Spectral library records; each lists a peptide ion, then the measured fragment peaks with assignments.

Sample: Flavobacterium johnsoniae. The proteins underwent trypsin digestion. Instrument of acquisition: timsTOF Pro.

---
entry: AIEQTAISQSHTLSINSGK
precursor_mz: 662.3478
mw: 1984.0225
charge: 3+
m_z: [230.113, 240.095, 243.131, 258.108, 291.163, 315.179, 331.193, 347.997, 394.174, 401.152, 406.223, 413.181, 417.202, 430.197, 436.195, 479.755, 491.280, 517.285, 525.269, 542.073, 546.625, 551.950, 572.681, 586.310, 588.319, 589.295, 605.334, 614.307, 614.331, 621.325, 629.817, 630.305, 630.329, 632.669, 632.995, 642.332, 651.014, 655.989, 677.865, 686.365, 695.339, 718.410, 751.896, 755.387, 772.407, 819.457, 827.928, 828.430, 837.419, 881.409, 887.442, 891.957, 904.119, 956.515, 1019.498, 1065.490, 1241.583, 1258.626, 1372.712, 1442.764, 1543.805, 1671.877, 1783.892, 1800.907]
h: [6, 15, 6, 6, 11, 6, 4, 6, 7, 5, 4, 5, 7, 11, 5, 6, 5, 12, 5, 6, 7, 24, 6, 12, 6, 7, 12, 5, 5, 5, 21, 9, 5, 5, 6, 6, 8, 9, 8, 12, 5, 9, 6, 5, 48, 5, 6, 7, 6, 8, 5, 16, 5, 11, 5, 7, 5, 6, 16, 53, 100, 22, 42, 61]
label: ["int. QT", null, null, "int. EQ", "y3+", null, null, null, null, null, null, null, null, null, null, null, null, null, "b5-H2O+", null, null, null, null, "y11++", null, null, "y6+", "b6+", null, null, "y12++", null, null, null, null, null, null, null, null, "y13++", null, "y7+", null, null, "y15++", "y8+", "y16-NH3++", "y16-NH3++ 13C", null, null, null, "y17-H2O++", null, "y9+", null, null, null, "y12+", null, "y14+", "y15+", "y16+", "y17-NH3+", "y17+"]
Certainty: secure, 99%

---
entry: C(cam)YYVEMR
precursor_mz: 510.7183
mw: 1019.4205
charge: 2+
m_z: [190.033, 251.079, 279.080, 296.105, 298.102, 299.134, 306.153, 324.099, 431.206, 435.203, 444.399, 470.165, 471.148, 486.263, 487.165, 488.165, 503.218, 519.247, 525.222, 534.273, 535.265, 555.252, 649.330, 697.332, 700.970, 747.261, 783.431, 813.390, 860.374, 860.393, 862.397, 870.382]
h: [4, 3, 15, 19, 6, 5, 13, 7, 4, 24, 1, 4, 4, 3, 6, 10, 4, 2, 3, 27, 5, 2, 5, 100, 1, 3, 3, 3, 9, 6, 9, 2]
label: [null, null, null, "a2+", null, null, null, "b2+", null, "y3+", null, null, null, null, "b3+", null, null, null, null, "y4+", null, null, null, "y5+", null, null, null, null, null, "y6+", null, null]
Certainty: secure, 99%